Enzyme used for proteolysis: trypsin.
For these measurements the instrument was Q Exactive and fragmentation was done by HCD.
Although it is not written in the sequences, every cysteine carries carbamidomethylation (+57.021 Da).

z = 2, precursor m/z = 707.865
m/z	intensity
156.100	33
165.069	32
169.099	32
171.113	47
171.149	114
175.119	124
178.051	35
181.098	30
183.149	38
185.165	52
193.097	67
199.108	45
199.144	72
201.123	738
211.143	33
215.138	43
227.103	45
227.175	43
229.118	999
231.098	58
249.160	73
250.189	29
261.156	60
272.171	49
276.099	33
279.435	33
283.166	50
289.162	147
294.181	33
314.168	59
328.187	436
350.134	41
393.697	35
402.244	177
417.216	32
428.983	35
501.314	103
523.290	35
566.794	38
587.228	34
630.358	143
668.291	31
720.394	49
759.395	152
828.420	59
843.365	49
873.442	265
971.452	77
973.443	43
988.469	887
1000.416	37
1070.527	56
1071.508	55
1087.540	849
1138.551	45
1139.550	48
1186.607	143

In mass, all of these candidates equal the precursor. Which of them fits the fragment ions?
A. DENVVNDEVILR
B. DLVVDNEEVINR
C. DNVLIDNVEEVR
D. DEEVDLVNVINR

Candidate B.

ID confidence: 99%
Ion assignments: [(171.149, "internal VV-CO"), (175.119, "y1"), (199.144, "internal VV"), (201.123, "a2"), (229.118, "b2"), (289.162, "y2"), (328.187, "b3"), (402.244, "y3"), (501.314, "y4"), (630.358, "y5"), (759.395, "y6"), (873.442, "y7"), (971.452, "y8-NH3"), (988.469, "y8"), (1087.540, "y9"), (1186.607, "y10")]